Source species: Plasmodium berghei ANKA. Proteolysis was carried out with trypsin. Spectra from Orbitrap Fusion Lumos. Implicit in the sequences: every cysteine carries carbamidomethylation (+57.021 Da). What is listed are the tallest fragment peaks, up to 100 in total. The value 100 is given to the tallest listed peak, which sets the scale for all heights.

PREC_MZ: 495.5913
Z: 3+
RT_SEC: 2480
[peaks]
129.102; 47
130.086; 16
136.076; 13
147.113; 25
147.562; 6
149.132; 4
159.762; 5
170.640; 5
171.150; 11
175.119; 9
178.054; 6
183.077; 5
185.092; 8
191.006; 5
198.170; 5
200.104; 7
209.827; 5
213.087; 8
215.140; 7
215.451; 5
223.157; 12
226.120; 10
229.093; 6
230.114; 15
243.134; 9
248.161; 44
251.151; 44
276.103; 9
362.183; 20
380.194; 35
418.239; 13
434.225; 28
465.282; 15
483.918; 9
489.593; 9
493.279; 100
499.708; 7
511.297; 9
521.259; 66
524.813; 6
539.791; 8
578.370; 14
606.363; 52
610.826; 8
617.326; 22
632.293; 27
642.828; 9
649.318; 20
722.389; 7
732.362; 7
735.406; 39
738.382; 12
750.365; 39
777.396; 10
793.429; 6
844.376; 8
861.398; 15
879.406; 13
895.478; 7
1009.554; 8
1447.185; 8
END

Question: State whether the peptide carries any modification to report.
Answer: Negative.

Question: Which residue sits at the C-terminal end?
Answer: The residue is lysine (K).

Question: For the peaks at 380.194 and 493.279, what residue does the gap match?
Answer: Taking the difference yields 113.085, in agreement with leucine or isoleucine (L/I), residue mass 113.084.

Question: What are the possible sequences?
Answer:
1. HLEILETQSGETK, confident

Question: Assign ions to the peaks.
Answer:
- 129.102: y1-H2O
- 130.086: y1-NH3
- 147.113: y1
- 215.140: internal LE-CO
- 223.157: a2
- 230.114: internal TQ
- 243.134: internal LE
- 248.161: y2
- 251.151: b2
- 362.183: b3-H2O
- 380.194: b3
- 434.225: y4
- 465.282: a4
- 489.593: precursor-H2O 3+
- 493.279: b4
- 521.259: y5
- 578.370: a5
- 606.363: b5
- 632.293: y6-NH3
- 649.318: y6
- 735.406: b6
- 750.365: y7
- 861.398: y8-H2O
- 879.406: y8

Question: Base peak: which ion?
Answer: The identity of the m/z 493.279 peak is b4: the first 4 residues (HLEI), charge 1+.